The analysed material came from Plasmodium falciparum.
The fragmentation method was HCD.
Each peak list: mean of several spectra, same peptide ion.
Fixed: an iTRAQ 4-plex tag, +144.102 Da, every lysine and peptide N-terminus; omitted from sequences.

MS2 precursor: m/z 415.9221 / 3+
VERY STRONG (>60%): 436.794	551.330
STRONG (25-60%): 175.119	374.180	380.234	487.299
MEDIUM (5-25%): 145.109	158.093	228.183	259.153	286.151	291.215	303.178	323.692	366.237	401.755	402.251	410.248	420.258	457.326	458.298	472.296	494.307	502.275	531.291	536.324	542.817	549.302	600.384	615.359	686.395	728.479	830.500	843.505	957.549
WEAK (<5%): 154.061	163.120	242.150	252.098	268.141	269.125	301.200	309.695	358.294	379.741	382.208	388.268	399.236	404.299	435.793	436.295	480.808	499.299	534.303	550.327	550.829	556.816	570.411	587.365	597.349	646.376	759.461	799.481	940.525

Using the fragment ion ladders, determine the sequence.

At charge 3+, a precursor m/z of 415.9221 gives a neutral mass of 1244.744 Da.

y ions in order from the C-terminus, measured from water plus a proton (19.018):
y1 175.119: +156.101 = R
y2 303.178: +128.059 = Q
y4 487.299: +184.121 = a gap that could be A + L/I
y5 600.384: +113.085 = L/I
From the last y ion to the whole peptide (MH+): 645.37 = an unread stretch

The b ions, taken from the N-terminus, build up from a proton (1.007):
b1 259.153: +258.146 = N with the terminal +144.10
b2 374.180: +115.027 = D
b3 646.376: +272.196 = K(+144.10)
b4 759.461: +113.085 = L/I
b5 830.500: +71.039 = A
From the final b ion to the whole peptide (MH+ minus water): 397.24 = an unread stretch

Across the two ladders, b 830.500 to the complement of y 303.178: 113.08 = L/I

Matched to NDKLALQR, 1244.744 Da calc. Caveat: nothing in these steps tells L from I.

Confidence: 99%
Fragment matches: 436.794 -> y6^2+; 374.180 -> b2; 175.119 -> y1; 380.234 -> b4^2+; 487.299 -> y4; 323.692 -> b3^2+; 600.384 -> y5; 145.109 -> intact tag; 494.307 -> y7^2+; 158.093 -> y1-NH3; 472.296 -> b6^2+; 259.153 -> b1; 410.248 -> precursor-NH3^3+; 286.151 -> y2-NH3; 830.500 -> b5; 536.324 -> b7^2+; 457.326 -> KLA internal; 303.178 -> y2; 646.376 -> b3; 570.411 -> KLAL internal; 759.461 -> b4; 399.236 -> y3-NH3; 242.150 -> LQ internal